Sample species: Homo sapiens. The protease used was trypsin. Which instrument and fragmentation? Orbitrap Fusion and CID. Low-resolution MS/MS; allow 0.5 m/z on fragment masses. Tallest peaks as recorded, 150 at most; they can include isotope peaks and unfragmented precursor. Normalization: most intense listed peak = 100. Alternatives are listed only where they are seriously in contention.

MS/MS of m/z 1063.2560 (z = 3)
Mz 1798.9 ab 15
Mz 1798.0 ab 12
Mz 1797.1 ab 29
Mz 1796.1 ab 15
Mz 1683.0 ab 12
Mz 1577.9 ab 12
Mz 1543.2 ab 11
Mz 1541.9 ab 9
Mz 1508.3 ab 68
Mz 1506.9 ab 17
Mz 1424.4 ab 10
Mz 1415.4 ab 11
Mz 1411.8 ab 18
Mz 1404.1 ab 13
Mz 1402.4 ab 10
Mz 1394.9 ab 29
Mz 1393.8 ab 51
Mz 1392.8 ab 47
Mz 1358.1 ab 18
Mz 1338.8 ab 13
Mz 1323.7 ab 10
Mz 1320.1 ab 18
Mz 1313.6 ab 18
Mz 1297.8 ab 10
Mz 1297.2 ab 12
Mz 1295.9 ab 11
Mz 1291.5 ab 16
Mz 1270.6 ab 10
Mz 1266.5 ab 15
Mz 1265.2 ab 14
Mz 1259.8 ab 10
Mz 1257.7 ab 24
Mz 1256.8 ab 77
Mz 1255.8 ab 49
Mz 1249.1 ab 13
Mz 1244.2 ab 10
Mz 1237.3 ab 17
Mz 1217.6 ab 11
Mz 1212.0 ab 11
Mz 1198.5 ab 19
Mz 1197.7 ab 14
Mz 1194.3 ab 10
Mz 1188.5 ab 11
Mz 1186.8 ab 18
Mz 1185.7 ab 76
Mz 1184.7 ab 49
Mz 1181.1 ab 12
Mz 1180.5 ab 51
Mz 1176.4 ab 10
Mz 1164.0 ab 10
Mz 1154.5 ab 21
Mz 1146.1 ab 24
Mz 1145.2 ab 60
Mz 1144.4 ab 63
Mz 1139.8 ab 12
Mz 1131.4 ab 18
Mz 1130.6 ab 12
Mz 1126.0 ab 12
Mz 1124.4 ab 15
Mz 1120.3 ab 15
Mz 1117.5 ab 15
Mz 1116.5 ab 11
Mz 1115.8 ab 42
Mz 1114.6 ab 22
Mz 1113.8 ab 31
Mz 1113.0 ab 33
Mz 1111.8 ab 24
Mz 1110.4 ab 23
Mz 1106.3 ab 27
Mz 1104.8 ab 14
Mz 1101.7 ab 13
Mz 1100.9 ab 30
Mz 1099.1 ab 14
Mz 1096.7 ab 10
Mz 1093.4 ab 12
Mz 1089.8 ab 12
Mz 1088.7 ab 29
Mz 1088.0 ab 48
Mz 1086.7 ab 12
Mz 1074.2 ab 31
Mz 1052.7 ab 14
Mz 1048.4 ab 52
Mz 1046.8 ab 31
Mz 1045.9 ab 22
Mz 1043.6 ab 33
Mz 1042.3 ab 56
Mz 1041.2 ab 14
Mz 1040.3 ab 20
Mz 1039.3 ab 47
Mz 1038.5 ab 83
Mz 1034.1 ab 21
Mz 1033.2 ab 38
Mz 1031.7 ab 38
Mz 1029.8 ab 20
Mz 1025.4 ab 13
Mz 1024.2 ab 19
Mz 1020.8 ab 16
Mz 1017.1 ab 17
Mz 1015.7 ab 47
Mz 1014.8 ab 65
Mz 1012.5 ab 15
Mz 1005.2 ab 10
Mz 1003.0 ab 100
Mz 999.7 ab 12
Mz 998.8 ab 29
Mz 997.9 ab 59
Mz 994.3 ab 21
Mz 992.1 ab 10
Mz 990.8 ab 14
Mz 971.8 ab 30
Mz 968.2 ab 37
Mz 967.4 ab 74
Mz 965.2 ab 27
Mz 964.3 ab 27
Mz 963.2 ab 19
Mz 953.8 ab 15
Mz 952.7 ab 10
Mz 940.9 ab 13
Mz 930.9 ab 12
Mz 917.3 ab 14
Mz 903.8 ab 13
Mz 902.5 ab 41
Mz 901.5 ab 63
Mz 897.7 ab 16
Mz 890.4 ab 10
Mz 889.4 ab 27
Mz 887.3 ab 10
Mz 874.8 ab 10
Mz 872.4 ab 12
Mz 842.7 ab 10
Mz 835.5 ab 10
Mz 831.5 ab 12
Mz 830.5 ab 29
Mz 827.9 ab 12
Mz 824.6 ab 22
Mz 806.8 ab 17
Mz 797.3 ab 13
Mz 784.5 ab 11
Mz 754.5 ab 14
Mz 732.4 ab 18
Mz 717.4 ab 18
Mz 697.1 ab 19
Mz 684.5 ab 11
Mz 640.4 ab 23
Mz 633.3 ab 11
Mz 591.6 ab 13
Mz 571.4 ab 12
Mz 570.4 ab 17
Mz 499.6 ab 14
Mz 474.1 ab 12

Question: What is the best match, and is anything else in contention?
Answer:
#1 [+229.1629]-IGGILANELSVDEAALHAAVIAINEAIDR [99%]

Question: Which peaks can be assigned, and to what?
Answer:
* 570.4 = b(4)
* 717.4 = y(6)
* 754.5 = b(6)
* 824.6 = y(16) 2+
* 830.5 = y(7)
* 831.5 = y(7) M+1
* 901.5 = y(8)
* 902.5 = y(8) M+1
* 967.4 = b(17) 2+
* 1003.0 = b(18) 2+
* 1014.8 = y(9)
* 1015.7 = y(9) M+1
* 1038.5 = b(19) 2+
* 1088.0 = b(20) 2+
* 1144.4 = b(21) 2+
* 1184.7 = y(11)
* 1197.7 = b(10)
* 1217.6 = y(23) 2+
* 1255.8 = y(12)
* 1392.8 = y(13)
* 1411.8 = b(12)
* 1683.0 = b(15)
* 1796.1 = b(16)

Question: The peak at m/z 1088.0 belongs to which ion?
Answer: What appears at m/z 1088.0 is b(20) 2+, namely the first 20 residues (IGGILANELSVDEAALHAAV), charge 2+.

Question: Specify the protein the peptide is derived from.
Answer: Ras GTPase-activating-like protein IQGAP1 (IQGAP1, P46940), residues 202 to 230.

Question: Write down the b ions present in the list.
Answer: b4, b6, b10, b12, b15, b16, b17, b18, b19, b20 and b21.

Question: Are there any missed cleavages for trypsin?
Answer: No site was missed.